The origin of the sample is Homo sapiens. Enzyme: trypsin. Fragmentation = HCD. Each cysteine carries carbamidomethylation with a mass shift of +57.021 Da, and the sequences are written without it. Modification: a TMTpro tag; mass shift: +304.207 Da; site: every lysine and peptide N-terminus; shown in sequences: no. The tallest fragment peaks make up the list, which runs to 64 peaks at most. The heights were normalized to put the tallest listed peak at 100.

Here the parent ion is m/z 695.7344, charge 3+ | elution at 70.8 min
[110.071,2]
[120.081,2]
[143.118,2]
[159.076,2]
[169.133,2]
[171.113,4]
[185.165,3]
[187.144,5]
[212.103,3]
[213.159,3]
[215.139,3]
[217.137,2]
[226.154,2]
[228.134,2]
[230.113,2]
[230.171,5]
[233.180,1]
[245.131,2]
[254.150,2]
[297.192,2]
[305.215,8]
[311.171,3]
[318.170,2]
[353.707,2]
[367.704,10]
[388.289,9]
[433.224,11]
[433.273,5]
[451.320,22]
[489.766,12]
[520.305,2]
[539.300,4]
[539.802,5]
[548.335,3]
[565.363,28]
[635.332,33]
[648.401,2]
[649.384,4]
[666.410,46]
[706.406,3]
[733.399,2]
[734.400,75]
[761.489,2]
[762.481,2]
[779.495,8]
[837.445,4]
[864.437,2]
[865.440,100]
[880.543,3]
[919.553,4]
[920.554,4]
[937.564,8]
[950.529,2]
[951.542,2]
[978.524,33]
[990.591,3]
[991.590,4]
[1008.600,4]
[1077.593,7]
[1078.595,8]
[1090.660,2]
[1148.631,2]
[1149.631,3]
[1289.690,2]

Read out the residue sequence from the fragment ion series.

The neutral mass of the precursor (m/z 695.7344, 3+) is 2084.181 Da.

y series, read from the C-terminus, starting from water plus a proton (19.018):
y1 451.320: +432.302 = K(+304.21)
y2 565.363: +114.043 = N
y3 666.410: +101.047 = T
y4 779.495: +113.085 = L/I
y5 880.543: +101.048 = T
y6 937.564: +57.021 = G
y7 1008.600: +71.036 = A
Last y ion to MH+: 1076.59 = a gap, left open

In the b series, reading runs from the N-terminus and begins at a proton (1.007):
b1 433.273: +432.266 = Q with the terminal +304.21
b2 520.305: +87.032 = S
b3 635.332: +115.027 = D
b4 734.400: +99.068 = V
b5 865.440: +131.040 = M
b6 978.524: +113.084 = L/I
b7 1077.593: +99.069 = V
b8 1148.631: +71.038 = A

The matched peptide is QSDVMIVAGTLTNK, calculated mass 2084.180 Da. The ladders do not distinguish L from I.

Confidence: secure, 99%
Explained peaks: 143.118 = internal-VA-CO, 159.076 = internal-GT, 171.113 = internal-VA, 185.165 = internal-IV-CO, 187.144 = internal-TL-CO, 212.103 = internal-AGT-H2O, 213.159 = internal-IV, 215.139 = internal-TL, 217.137 = internal-MI-CO, 228.134 = internal-VAG, 230.113 = internal-AGT, 245.131 = internal-MI, 305.215 = whole tag, 433.273 = b(1)+, 451.320 = y(1)+, 520.305 = b(2)+, 548.335 = y(2)-NH3+, 565.363 = y(2)+, 635.332 = b(3)+, 648.401 = y(3)-H2O+, 649.384 = y(3)-NH3+, 666.410 = y(3)+, 706.406 = a(4)+, 734.400 = b(4)+, 761.489 = y(4)-H2O+, 779.495 = y(4)+, 837.445 = a(5)+, 865.440 = b(5)+, 880.543 = y(5)+, 919.553 = y(6)-H2O+, 920.554 = y(6)-H2O+ 13C, 937.564 = y(6)+, 950.529 = a(6)+, 978.524 = b(6)+, 990.591 = y(7)-H2O+, 991.590 = y(7)-H2O+ 13C, 1008.600 = y(7)+, 1077.593 = b(7)+, 1078.595 = b(7)+ 13C, 1148.631 = b(8)+